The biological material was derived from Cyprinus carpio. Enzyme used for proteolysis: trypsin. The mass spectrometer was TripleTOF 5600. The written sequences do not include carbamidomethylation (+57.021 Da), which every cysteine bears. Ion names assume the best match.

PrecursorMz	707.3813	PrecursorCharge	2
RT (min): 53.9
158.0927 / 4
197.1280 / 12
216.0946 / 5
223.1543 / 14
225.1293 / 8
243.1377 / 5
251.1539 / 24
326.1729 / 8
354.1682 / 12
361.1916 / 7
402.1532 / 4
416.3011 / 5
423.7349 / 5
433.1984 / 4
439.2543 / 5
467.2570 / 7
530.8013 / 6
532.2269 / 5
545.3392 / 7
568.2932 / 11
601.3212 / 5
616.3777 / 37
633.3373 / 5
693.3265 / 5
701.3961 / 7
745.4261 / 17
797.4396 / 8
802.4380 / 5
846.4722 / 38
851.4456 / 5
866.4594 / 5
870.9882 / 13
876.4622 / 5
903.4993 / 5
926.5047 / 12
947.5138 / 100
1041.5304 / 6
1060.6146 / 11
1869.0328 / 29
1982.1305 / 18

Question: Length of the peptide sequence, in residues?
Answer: Length: 12 residues.

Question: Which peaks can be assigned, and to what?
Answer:
158.0927 → y1-NH3
197.1280 → a2
326.1729 → a3
354.1682 → b3
416.3011 → y3
423.7349 → y7²⁺
439.2543 → a4
467.2570 → b4
530.8013 → y9²⁺
545.3392 → y4
568.2932 → b5
616.3777 → y5
745.4261 → y6
846.4722 → y7
947.5138 → y8
1060.6146 → y9

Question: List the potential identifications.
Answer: [Gln->pyro-Glu]-QLEITTEAEKLR
Confidence: 99%

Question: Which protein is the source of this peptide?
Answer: Plectin b (A0A8C1P1H9), residues 3720 to 3731 (not unique: other genes encoding it, 25).

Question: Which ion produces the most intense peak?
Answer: Ion y8 is the peak at m/z 947.5138: the last 8 residues (TTEAEKLR), charge 1+.

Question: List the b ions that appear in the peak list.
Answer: b3, b4 and b5.

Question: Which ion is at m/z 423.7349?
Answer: Assignment for m/z 423.7349: y7²⁺, i.e. the last 7 residues (TEAEKLR), charge 2+.